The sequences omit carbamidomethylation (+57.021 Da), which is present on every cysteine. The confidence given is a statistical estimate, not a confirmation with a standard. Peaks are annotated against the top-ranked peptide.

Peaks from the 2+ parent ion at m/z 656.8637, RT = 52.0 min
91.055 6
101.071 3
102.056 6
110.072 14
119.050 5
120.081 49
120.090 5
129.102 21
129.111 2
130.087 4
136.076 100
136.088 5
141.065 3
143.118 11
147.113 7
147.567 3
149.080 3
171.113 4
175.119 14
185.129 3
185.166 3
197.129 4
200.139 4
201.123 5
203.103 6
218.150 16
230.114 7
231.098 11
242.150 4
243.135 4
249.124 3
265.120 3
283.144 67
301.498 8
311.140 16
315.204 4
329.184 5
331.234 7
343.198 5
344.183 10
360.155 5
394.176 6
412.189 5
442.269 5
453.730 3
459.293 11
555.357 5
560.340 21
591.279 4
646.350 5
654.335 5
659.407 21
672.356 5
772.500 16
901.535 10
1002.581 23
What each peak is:
imm. E: 102.056
imm. F: 120.081
y1-H2O: 129.102
y1-NH3: 130.087
imm. Y: 136.076
y1: 147.113
int AI: 185.129
y2-H2O: 200.139
y2-NH3: 201.123
int TE-CO: 203.103
y2: 218.150
int TGA: 230.114
int TE: 231.098
int GAI: 242.150
int EL: 243.135
int FT: 249.124
a2: 283.144
b2: 311.140
int VTGA: 329.184
y3: 331.234
int TGAI: 343.198
int TEL: 344.183
b3-H2O: 394.176
b3: 412.189
y5-NH3: 442.269
y5: 459.293
y6: 560.340
y7: 659.407
y8: 772.500
y9: 901.535
y10: 1002.581
Match: YFTELVTGAIAK
Reliability: 0.99
Chemical formula: C62H97N13O18; Error: +4.1 ppm; Share of listed intensity explained: 78%; Cleavages seen: 9 of 11; Source protein: 3-hydroxyacyl-CoA dehydrogenase NAD-binding domain-containing protein (OGH68_32585, A0ABY6IG40); Protein's organism: Streptomyces peucetius; Precursor neutral mass: 1311.713 Da

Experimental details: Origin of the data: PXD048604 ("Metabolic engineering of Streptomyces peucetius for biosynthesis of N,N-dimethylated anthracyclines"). Biological source: Streptomyces peucetius subsp. caesius. Digestion enzyme: trypsin. Precursors were fragmented using HCD; instrument: Q Exactive HF.